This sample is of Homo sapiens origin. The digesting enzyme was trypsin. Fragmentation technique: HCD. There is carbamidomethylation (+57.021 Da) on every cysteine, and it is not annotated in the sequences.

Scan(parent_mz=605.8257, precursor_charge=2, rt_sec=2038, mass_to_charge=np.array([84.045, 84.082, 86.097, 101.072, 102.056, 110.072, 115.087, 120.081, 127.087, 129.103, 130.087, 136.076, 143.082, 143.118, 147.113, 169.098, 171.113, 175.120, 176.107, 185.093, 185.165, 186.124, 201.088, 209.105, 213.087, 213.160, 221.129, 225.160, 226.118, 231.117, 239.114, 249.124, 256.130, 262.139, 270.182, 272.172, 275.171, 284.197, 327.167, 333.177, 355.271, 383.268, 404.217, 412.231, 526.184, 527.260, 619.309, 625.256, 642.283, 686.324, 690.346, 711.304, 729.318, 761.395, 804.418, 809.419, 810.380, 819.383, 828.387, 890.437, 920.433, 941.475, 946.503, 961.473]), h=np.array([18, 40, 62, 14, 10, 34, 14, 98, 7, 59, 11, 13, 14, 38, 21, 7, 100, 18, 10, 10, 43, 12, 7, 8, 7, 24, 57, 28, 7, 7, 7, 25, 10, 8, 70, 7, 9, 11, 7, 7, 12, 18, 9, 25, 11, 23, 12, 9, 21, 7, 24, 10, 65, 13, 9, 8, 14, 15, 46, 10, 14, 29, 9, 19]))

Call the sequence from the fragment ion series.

The 2+ precursor at m/z 605.8257 corresponds to a neutral mass of 1209.637 Da.

y ions: C-terminus first, starting mass water plus a proton (19.018):
y1 147.113: +128.095 = K
y(n) 275.171: +128.058 = a gap that could be Q, or A + G
y(n) 412.231: +137.060 = H
y(n) 527.260: +115.029 = D
y(n) 642.283: +115.023 = tentatively D
y(n) 729.318: +87.035 = S
y(n) 828.387: +99.069 = V
y(n) 941.475: +113.088 = L/I
The gap from the last y ion to the whole peptide (MH+) is 269.17, which corresponds to a gap that could be L/I + R

b series, N-terminal end first, starting from the mass of a proton (1.007):
b2 171.113: +170.106 = a gap that could be A + V, or G + L/I
b3 270.182: +99.069 = V
b4 383.268: +113.086 = L/I

So far the sequence reads <gap 170.106>VLVS<gap 115.023>DH<gap 128.058>K, with masses in place of the unread parts. Mass does not tell L from I, so L stands for either.

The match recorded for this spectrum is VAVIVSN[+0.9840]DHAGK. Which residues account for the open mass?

The gap of 170.106 is VA, calculated 170.106.
The gap of 115.023 is N[+0.9840], calculated 115.027.
The gap of 128.058 is AG, calculated 128.059.
The peptide's calculated mass is 1209.635 Da.

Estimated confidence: 99%
Interpreted peaks: 171.113 is b2, 270.182 is b3, 729.318 is y7, 86.097 is imm(L/I), 129.103 is y1-H2O, 828.387 is y8, 185.165 is int. VI-CO, 84.082 is imm(K-NH3), 143.118 is a2, 110.072 is imm(H), 941.475 is y9, 412.231 is y4, 213.160 is int. VI, 527.260 is y5, 147.113 is y1, 642.283 is y6, 383.268 is b4, 810.380 is y8-H2O, 355.271 is a4, 186.124 is y2-H2O, 130.087 is y1-NH3, 284.197 is int. AVI, 711.304 is y7-H2O, 275.171 is y3, 625.256 is y6-NH3, 209.105 is int. HA